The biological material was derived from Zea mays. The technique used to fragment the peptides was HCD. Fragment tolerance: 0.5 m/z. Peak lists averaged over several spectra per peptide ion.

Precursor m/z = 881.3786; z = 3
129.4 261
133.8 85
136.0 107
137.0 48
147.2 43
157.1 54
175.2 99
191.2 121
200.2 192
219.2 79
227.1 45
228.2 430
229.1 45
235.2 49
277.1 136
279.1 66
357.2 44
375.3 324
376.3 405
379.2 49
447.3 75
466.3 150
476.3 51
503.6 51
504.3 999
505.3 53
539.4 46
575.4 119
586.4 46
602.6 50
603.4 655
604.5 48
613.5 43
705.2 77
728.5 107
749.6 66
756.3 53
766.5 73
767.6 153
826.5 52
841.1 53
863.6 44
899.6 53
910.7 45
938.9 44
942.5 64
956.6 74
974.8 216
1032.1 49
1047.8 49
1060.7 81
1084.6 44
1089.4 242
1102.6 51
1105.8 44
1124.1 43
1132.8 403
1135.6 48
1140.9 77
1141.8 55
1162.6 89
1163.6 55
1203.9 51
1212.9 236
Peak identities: y(1) = 175.2 | a(2) = 191.2 | b(2) = 219.2 | b(3) = 379.2 | y(4) = 466.3 | b(10)++ = 504.3 | y(6) = 728.5 | y(16)++ = 910.7 | y(8) = 942.5 | y(17)++ = 974.8 | y(19)++ = 1060.7 | y(20)++ or b(20)++ = 1089.4 | y(21)++ or b(21)++ = 1132.8 | a(11) = 1135.6 | y(10) = 1162.6 | y(22)++ = 1212.9
Candidate peptides:
1. AFC[+57.0215]SGGDQALRDSDGYVDFDSFGR, near certain, 99%
PTMs: carbamidomethylation on C3
Calculated monoisotopic mass: 2641.1139 Da
Order not fixed by the main ion series: A1-F2, S4-G5, G6-D7, A9-L10, R11-D14, G15-Y16, V17-D18, F19-D20, S21-G23